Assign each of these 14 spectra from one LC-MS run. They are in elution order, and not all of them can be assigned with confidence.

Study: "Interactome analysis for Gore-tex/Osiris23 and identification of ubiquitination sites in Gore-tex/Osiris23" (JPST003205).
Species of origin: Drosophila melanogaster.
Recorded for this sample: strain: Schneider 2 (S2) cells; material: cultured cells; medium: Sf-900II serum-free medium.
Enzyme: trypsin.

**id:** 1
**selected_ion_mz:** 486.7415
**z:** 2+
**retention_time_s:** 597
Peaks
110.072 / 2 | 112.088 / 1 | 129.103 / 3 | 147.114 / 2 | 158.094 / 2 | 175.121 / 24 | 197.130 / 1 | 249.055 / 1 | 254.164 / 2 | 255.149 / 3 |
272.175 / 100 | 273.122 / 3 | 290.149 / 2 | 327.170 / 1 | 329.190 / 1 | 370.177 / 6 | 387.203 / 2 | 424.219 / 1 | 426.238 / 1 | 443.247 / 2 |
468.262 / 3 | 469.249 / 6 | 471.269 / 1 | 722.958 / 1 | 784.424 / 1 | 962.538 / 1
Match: unassigned
Neutral mass: 971.468 Da

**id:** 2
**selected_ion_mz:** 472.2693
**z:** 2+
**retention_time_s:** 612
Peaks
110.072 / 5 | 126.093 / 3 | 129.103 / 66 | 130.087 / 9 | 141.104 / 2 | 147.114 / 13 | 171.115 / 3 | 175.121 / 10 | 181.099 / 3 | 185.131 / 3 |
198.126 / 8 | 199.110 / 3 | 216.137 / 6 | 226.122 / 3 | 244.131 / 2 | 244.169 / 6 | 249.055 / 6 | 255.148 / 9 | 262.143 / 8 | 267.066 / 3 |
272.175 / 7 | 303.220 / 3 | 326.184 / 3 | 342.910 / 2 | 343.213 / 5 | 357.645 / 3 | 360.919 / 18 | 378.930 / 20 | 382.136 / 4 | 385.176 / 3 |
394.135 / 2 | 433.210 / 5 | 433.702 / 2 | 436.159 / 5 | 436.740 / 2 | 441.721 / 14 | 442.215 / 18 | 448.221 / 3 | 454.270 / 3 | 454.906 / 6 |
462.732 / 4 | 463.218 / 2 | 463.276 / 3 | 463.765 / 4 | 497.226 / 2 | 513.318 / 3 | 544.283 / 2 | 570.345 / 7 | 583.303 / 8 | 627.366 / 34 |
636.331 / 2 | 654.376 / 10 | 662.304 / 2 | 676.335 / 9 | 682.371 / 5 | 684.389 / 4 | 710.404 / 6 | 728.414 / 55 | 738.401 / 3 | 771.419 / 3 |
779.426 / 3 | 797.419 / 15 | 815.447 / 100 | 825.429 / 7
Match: no reliable match
Neutral mass: 942.524 Da

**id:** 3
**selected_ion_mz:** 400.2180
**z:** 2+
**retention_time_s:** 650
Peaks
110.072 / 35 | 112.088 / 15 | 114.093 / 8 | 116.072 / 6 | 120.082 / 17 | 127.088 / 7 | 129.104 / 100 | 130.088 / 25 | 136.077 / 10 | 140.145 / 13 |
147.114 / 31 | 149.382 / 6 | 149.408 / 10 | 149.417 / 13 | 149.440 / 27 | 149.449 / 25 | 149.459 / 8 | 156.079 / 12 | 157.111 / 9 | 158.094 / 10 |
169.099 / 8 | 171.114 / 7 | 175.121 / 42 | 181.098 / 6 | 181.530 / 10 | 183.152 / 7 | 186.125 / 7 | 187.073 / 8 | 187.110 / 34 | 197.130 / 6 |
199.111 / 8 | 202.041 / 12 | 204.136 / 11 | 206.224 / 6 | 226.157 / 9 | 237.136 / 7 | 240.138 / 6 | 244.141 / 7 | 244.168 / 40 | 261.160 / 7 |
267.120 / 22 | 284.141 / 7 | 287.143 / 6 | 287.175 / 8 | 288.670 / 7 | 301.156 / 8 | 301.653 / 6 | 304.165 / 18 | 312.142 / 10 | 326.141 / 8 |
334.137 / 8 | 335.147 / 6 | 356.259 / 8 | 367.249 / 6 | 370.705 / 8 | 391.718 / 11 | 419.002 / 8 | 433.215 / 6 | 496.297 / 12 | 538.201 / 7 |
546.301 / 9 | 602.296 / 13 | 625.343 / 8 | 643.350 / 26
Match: unassigned
Neutral mass: 798.421 Da

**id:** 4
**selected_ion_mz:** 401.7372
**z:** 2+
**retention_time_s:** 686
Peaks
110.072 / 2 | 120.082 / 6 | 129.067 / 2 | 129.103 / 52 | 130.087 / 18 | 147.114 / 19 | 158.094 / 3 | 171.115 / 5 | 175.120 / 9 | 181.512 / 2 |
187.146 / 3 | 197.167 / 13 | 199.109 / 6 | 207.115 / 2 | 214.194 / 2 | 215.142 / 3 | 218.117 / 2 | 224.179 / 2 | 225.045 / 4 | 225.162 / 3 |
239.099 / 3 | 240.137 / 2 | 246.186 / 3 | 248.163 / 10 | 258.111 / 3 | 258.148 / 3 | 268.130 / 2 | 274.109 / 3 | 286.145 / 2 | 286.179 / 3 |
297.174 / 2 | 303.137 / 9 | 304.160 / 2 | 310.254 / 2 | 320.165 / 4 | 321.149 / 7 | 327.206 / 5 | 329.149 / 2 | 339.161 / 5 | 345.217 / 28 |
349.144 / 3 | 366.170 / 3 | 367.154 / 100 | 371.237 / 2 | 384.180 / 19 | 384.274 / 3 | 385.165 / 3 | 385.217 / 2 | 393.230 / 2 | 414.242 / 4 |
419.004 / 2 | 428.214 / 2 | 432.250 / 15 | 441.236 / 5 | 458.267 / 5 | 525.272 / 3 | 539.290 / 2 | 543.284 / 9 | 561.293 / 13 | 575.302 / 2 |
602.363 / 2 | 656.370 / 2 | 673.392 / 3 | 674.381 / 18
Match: KIESPTK
Probability: 0.98
Close rivals: none
Formula: C35H63N9O12
Calculated mass: 801.4596 Da
Error: +0.3 ppm
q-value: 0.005
Neutral mass: 801.460 Da
Peak identities: y1-H2O (129.103), y1-NH3 (130.087), y1 (147.114), a2 (214.194), b2-H2O (224.179), b2-NH3 (225.162), y2 (248.163), internal SPT-H2O (268.130), internal SPT (286.145), y3-H2O (327.206), y3 (345.217), b3 (371.237), precursor-NH3++ (393.230), y4-H2O (414.242), y4 (432.250), b4-NH3 (441.236), b4 (458.267), y5-H2O (543.284), y5 (561.293), b6 (656.370), y6 (674.381)

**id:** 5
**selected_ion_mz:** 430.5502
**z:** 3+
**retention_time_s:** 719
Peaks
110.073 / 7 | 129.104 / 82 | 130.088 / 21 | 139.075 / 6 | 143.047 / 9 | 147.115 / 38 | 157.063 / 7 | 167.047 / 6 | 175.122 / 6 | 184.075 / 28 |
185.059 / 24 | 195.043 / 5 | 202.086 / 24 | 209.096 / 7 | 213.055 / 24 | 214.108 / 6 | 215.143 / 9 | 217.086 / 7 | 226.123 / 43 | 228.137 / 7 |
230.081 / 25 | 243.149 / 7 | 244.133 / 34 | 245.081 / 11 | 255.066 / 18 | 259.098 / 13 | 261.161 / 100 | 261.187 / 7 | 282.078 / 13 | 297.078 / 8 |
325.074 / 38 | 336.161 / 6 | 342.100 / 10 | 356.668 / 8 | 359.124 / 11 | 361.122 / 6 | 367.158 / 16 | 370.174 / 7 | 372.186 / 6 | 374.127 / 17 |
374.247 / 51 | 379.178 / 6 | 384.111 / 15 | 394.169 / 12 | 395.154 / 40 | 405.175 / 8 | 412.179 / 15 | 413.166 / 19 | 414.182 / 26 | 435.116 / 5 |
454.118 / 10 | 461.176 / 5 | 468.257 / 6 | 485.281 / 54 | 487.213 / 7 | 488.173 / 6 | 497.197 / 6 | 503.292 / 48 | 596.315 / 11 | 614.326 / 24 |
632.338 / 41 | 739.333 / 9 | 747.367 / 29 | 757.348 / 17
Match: unassigned
Neutral mass: 1288.629 Da

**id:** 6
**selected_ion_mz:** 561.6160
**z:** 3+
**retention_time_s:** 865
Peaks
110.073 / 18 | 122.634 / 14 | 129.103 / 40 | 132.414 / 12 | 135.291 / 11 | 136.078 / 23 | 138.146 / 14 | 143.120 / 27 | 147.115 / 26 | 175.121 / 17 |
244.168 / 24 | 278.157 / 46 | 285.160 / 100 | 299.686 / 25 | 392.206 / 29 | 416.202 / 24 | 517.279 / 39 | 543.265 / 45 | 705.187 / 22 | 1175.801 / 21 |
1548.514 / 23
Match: not identified
Neutral mass: 1681.826 Da

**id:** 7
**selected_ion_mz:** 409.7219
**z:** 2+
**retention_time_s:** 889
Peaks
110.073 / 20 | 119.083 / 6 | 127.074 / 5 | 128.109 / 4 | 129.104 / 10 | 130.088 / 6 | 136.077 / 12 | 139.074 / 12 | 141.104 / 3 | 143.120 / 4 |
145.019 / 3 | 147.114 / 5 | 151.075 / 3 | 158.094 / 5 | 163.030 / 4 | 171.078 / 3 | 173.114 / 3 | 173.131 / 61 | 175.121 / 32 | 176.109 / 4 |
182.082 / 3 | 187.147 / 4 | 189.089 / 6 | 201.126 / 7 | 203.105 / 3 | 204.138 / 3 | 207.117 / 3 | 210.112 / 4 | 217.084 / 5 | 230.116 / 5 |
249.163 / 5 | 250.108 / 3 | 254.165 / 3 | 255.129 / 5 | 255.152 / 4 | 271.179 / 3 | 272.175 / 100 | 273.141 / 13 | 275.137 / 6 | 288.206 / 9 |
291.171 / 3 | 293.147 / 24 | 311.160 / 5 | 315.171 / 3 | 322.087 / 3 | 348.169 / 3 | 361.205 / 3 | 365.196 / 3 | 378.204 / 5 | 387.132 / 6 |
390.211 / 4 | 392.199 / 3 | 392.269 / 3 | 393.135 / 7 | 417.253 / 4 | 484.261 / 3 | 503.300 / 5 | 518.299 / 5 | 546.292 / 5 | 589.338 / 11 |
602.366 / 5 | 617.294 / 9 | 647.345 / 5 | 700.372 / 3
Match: TQATELR
Probability: 0.75
Close rivals: none of these, 0.25
Neutral mass: 817.429 Da
Peak identities: y1-NH3 (158.094), y1 (175.121), b2 (230.116), y2-NH3 (271.179), y2 (288.206), y3 (417.253), y4 (518.299), y5 (589.338), y6-NH3 (700.372)

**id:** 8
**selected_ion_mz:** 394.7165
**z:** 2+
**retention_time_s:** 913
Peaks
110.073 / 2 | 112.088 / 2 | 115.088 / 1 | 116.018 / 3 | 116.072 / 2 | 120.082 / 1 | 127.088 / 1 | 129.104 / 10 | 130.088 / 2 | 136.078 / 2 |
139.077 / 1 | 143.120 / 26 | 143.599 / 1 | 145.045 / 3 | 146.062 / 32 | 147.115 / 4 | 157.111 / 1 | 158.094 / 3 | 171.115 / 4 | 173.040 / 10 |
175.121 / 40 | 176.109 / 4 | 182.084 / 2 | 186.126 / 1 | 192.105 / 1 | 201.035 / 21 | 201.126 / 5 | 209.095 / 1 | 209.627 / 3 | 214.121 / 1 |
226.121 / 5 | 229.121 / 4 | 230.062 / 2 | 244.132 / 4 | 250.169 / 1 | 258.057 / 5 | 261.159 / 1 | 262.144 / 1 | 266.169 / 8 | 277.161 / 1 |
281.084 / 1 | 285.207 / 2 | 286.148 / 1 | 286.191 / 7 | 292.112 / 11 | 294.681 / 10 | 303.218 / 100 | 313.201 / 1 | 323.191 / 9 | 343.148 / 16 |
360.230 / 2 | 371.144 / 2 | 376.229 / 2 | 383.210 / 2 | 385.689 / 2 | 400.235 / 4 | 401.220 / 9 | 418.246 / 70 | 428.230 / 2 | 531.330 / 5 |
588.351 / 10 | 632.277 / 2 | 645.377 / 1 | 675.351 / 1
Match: no peptide assigned
Neutral mass: 787.418 Da

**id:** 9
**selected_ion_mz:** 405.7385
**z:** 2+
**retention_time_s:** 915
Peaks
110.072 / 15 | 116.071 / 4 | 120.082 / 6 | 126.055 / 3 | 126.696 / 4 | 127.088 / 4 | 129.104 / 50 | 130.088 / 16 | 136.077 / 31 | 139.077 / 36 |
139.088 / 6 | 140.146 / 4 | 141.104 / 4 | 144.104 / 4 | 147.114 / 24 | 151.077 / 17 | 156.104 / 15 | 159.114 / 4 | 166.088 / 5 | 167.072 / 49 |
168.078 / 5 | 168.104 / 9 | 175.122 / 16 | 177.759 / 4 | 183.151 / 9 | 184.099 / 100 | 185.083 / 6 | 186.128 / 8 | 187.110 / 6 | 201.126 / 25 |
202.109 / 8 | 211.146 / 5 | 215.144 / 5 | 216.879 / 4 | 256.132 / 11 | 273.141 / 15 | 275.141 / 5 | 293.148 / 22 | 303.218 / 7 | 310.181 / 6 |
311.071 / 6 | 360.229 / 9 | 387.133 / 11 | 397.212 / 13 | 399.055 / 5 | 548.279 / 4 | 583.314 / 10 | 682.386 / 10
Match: KVSVSYK
Probability: 0.85
Close rivals: none of these, 0.15
Formula: C37H63N9O11
Calculated mass: 809.4647 Da
Error: -2.8 ppm
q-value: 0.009
Protein's organism: Drosophila melanogaster
Neutral mass: 809.462 Da
Peak identities: y1-H2O (129.104), y1-NH3 (130.088), imm Y (136.077), y1 (147.114), b2-NH3 (211.146), y2-NH3 (293.148), y2 (310.181), y3 (397.212), y5 (583.314), y6 (682.386)

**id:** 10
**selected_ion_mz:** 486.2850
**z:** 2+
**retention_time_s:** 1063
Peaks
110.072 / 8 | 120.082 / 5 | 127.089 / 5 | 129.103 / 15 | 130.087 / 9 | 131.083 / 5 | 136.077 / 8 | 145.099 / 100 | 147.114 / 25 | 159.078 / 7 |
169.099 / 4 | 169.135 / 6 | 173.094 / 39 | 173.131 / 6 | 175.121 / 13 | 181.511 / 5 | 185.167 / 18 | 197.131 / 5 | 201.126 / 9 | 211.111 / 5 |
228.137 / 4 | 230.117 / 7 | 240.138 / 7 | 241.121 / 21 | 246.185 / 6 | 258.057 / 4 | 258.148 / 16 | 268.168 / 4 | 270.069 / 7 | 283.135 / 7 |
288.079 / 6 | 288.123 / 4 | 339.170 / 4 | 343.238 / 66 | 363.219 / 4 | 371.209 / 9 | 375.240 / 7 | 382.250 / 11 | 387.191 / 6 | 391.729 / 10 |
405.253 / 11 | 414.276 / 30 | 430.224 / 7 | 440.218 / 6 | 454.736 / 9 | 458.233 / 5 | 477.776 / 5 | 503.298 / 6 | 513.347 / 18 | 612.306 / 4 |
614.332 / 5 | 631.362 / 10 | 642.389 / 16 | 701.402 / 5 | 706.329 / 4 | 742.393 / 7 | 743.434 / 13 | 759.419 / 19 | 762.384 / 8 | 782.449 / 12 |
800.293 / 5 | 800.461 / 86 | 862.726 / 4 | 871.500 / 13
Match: LVQQQSLR
Probability: 0.90
Close rivals: none
Formula: C41H74N14O13
Calculated mass: 970.5560 Da
Error: -0.5 ppm
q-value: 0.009
Protein's organism: Drosophila melanogaster
Neutral mass: 970.555 Da
Peak identities: y1 (175.121), a2 (185.167), y6-H2O++ (371.209), y3 (375.240), precursor-NH3++ (477.776), y4 (503.298), y5-NH3 (614.332), y5 (631.362), y6-NH3 (742.393), y6 (759.419)

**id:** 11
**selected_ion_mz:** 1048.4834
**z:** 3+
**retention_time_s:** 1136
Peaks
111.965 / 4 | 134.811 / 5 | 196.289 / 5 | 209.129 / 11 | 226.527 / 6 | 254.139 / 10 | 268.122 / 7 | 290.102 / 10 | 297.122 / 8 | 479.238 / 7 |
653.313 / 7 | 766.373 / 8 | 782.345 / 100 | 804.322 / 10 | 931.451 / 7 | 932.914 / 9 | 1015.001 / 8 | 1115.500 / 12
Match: unidentified
Neutral mass: 3142.428 Da

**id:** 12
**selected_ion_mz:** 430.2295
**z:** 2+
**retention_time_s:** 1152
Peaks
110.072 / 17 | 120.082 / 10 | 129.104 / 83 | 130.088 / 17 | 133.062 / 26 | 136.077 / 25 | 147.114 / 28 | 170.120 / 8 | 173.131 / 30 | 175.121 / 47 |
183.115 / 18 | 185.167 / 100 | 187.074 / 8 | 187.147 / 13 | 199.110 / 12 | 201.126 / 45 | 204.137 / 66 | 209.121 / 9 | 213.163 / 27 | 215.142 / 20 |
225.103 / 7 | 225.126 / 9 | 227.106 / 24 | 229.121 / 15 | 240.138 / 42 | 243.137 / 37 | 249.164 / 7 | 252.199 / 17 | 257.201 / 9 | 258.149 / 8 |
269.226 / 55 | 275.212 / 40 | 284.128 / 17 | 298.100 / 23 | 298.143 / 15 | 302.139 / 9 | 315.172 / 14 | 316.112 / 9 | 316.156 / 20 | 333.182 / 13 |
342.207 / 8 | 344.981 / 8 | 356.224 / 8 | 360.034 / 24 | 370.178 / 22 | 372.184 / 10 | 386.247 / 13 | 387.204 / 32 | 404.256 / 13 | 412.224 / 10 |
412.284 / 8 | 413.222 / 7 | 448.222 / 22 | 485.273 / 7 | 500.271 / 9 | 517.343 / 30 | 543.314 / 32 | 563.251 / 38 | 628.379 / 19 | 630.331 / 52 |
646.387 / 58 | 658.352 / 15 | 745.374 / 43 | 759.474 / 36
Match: not identified
Neutral mass: 858.444 Da

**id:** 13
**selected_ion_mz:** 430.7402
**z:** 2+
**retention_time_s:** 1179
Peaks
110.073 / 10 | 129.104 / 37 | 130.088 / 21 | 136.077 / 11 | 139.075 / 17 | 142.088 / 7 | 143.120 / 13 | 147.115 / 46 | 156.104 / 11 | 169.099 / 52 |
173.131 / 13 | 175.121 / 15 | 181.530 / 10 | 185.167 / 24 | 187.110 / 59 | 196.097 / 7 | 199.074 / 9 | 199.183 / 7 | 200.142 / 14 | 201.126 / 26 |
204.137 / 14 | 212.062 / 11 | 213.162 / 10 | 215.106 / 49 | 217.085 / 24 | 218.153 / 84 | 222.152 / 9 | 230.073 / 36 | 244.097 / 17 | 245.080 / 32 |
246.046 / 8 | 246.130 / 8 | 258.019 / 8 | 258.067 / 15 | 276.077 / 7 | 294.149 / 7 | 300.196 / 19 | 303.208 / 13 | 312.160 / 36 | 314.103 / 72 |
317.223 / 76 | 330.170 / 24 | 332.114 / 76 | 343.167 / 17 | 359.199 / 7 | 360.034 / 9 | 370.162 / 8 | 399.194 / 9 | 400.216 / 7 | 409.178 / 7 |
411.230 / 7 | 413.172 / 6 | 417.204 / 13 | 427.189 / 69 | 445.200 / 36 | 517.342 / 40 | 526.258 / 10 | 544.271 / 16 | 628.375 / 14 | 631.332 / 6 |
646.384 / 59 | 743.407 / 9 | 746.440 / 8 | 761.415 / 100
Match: VDESIVAK
Probability: 0.95
Close rivals: none
Formula: C37H65N9O14
Calculated mass: 859.4651 Da
Error: +0.9 ppm
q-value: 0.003
Neutral mass: 859.466 Da
Peak identities: y1-H2O (129.104), y1-NH3 (130.088), y1 (147.115), internal IV-CO (185.167), a2 (187.110), internal ES-H2O (199.074), y2-H2O (200.142), y2-NH3 (201.126), internal IV (213.162), b2 (215.106), internal ES (217.085), y2 (218.153), internal DE (245.080), y3-NH3 (300.196), internal ESI-H2O (312.160), internal DES-H2O (314.103), y3 (317.223), internal ESI (330.170), internal DES (332.114), b4-H2O (413.172), internal DESI (445.200), y5 (517.342), b5-H2O (526.258), b5 (544.271), y6-H2O (628.375), y6 (646.384), y7-H2O (743.407), y7 (761.415)

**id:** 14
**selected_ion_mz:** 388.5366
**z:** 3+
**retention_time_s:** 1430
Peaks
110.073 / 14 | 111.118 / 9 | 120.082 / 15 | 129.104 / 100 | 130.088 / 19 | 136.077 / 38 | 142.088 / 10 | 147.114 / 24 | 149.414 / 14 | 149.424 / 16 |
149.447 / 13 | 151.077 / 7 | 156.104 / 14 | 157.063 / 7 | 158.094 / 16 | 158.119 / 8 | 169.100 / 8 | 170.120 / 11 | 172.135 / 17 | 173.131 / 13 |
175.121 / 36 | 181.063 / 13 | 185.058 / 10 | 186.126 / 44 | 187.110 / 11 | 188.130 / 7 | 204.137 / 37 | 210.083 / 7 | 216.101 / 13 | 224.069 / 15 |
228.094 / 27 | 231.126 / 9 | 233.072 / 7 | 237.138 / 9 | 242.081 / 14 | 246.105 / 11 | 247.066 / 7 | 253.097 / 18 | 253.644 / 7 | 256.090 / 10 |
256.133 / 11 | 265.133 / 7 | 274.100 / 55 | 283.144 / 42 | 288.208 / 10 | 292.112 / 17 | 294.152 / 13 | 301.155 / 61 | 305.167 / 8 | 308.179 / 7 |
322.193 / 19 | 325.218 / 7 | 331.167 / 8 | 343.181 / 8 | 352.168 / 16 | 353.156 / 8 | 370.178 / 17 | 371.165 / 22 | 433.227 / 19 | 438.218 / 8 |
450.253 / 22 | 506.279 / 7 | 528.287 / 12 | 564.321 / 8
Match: GKHDYLQFR
Probability: 0.75
Close rivals: none of these, 0.25
Neutral mass: 1162.588 Da
Peak identities: imm H (110.073), imm F (120.082), imm Y (136.077), y1-NH3 (158.094), b2-NH3 (169.100), y1 (175.121), b2 (186.126), y2-NH3 (305.167), y2 (322.193), y3-NH3 (433.227), b4 (438.218), y3 (450.253)